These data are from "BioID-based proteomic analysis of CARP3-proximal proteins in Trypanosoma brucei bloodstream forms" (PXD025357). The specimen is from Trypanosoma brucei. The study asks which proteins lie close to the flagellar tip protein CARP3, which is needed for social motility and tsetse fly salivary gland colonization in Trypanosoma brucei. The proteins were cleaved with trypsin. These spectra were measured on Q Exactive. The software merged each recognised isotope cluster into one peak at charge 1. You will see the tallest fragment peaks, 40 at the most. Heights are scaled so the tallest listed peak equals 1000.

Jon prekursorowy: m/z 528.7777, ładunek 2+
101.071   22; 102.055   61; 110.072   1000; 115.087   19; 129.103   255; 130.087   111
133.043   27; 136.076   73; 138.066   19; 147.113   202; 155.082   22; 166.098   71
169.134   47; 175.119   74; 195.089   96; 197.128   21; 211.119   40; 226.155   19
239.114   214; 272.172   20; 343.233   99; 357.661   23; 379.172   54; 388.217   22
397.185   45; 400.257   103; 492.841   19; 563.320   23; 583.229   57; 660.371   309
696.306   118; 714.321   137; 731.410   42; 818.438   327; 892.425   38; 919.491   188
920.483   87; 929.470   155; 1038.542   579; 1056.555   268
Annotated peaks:
  147.113 y(1)
  343.233 y(3)
  400.257 y(4)
  563.320 y(5)
  660.371 y(6)
  731.410 y(7)
  818.438 y(8)
  919.491 y(9)
  239.114 b(2)
  397.185 b(4)
  714.321 b(7)
  357.661 b(7) 2+
  129.103 y(1)-H2O
  130.087 y(1)-NH3
  379.172 b(4)-H2O
  696.306 b(7)-H2O
  892.425 b(9)-H2O
  211.119 a(2)
  1056.555 precursor
  155.082 int(GP)
  169.134 int(PV-CO)
  197.128 int(PV)
  110.072 imm(H)
  136.076 imm(Y)
Sequences that fit: {"HTSAPYGPVK": "near certain"}
Mods: none
Formula: C48H73N13O14
Monoisotopic mass: 1055.5400 Da
Precursor error: +0.8 ppm
Backbone bonds with an ion: 8 of 9
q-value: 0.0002
Protein match: Amastin (Tb11.02.5540, Q384Q1)
Location: 31-40